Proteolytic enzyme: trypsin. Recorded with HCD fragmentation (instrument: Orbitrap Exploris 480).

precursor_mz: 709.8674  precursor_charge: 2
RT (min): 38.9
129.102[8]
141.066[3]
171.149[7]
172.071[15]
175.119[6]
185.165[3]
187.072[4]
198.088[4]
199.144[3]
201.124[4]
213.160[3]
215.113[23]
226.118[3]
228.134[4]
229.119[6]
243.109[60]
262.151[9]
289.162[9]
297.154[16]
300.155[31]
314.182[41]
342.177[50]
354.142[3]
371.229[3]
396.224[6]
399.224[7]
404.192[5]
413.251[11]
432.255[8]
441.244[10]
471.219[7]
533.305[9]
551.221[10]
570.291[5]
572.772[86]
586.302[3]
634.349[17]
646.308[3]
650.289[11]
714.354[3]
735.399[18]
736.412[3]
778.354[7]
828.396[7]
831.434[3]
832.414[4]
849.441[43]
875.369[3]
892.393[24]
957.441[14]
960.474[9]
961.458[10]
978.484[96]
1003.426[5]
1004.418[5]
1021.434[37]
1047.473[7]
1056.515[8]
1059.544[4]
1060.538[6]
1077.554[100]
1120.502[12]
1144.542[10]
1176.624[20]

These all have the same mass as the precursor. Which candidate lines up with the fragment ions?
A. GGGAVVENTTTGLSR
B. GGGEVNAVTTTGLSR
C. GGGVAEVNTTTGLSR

A - GGGAVVENTTTGLSR. Per candidate, the matched b and y ions number 15 for A, 7 for B and 12 for C.

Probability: 0.99
Matched peaks: 171.149 (int. VV-CO) | 172.071 (b3) | 175.119 (y1) | 199.144 (int. VV) | 201.124 (int. LS) | 215.113 (a4) | 228.134 (int. GAV) | 229.119 (int. VE) | 243.109 (b4) | 262.151 (y2) | 314.182 (a5) | 342.177 (b5) | 413.251 (a6) | 432.255 (y4) | 441.244 (b6) | 533.305 (y5) | 570.291 (b7) | 634.349 (y6) | 735.399 (y7) | 831.434 (y8-H2O) | 832.414 (y8-NH3) | 849.441 (y8) | 960.474 (y9-H2O) | 961.458 (y9-NH3) | 978.484 (y9) | 1059.544 (y10-H2O) | 1077.554 (y10) | 1176.624 (y11)
Likely co-fragmented peptide: ADIVENQVM(ox)DNR (2+, m/z 710.33): 187.072 (b2) | 289.162 (y2) | 300.155 (b3) | 399.224 (b4) | 551.221 (y4) | 650.289 (y5) | 778.354 (y6) | 892.393 (y7) | 1021.434 (y8) | 1120.502 (y9)